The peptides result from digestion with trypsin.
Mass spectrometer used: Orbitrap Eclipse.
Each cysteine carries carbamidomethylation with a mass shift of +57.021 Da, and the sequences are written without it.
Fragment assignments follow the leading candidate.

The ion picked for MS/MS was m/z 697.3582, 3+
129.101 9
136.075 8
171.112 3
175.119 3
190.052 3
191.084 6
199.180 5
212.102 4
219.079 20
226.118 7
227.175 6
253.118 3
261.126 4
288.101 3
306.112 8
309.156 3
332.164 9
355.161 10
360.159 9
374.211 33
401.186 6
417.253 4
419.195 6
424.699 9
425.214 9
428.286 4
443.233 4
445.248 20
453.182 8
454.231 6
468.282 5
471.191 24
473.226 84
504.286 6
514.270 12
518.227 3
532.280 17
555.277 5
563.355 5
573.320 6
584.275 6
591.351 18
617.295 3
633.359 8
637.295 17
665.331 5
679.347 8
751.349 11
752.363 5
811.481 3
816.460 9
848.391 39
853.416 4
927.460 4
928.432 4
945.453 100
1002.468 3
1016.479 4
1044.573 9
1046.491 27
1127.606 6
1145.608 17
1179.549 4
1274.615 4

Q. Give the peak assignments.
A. 175.119 y1 | 425.214 y3 | 637.295 y5 | 751.349 y6 | 848.391 y7 | 424.699 y7²⁺ | 945.453 y8 | 473.226 y8²⁺ | 1046.491 y9 | 1274.615 y11 | 428.286 b4 | 591.351 b5 | 816.460 b7 | 1044.573 b9 | 1145.608 b10 | 573.320 b10²⁺ | 928.432 y8-NH3 | 514.270 b9-NH3²⁺ | 1127.606 b10-H2O | 563.355 a5 | 212.102 int. PN | 226.118 int. PQ | 261.126 int. YP | 309.156 int. PPN | 355.161 int. PQE | 454.231 int. PQEV | 518.227 int. YPQE | 555.277 int. PQEVT | 136.075 imm. Y

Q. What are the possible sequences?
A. {"KISVYPQEVTPPNPDSYR": 0.99}

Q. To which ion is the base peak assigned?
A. m/z 945.453 is assigned as y8, that is, the last 8 residues (PPNPDSYR), charge 1+.

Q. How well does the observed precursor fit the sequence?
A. Using the theoretical m/z of 697.3566, one obtains an error of +2.3 ppm.